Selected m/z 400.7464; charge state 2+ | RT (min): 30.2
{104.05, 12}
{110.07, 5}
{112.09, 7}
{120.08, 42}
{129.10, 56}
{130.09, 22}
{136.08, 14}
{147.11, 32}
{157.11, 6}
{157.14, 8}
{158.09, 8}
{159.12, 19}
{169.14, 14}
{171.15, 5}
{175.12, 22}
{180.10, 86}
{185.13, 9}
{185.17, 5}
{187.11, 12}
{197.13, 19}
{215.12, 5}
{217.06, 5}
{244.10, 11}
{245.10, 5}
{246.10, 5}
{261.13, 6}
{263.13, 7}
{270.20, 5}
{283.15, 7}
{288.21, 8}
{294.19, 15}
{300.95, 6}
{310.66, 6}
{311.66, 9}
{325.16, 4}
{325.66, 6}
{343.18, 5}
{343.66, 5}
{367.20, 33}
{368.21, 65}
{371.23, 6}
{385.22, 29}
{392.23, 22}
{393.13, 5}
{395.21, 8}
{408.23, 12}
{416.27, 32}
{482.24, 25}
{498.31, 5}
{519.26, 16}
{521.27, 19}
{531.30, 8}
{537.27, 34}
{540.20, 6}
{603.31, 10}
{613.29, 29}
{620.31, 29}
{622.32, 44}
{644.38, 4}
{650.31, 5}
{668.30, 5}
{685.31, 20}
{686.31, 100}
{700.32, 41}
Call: RLDLGAR (prob. 70%)
Labelled peaks:
* 416.27 = y4
* 385.22 = b3
* 175.12 = y1
* 392.23 = precursor-17^2+
* 531.30 = y5
* 158.09 = y1-17
* 112.09 = imm(R-17)
* 157.11 = y1-18
* 270.20 = b2
* 498.31 = b4
* 644.38 = y6

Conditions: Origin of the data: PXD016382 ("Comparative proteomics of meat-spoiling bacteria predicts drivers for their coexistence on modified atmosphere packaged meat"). Sample details: material: bacterial cells; medium: meat simulation medium; time: exponential growth phase. Proteins were digested with trypsin. The fragmentation method was HCD, and the measurements were made on Q Exactive HF-X.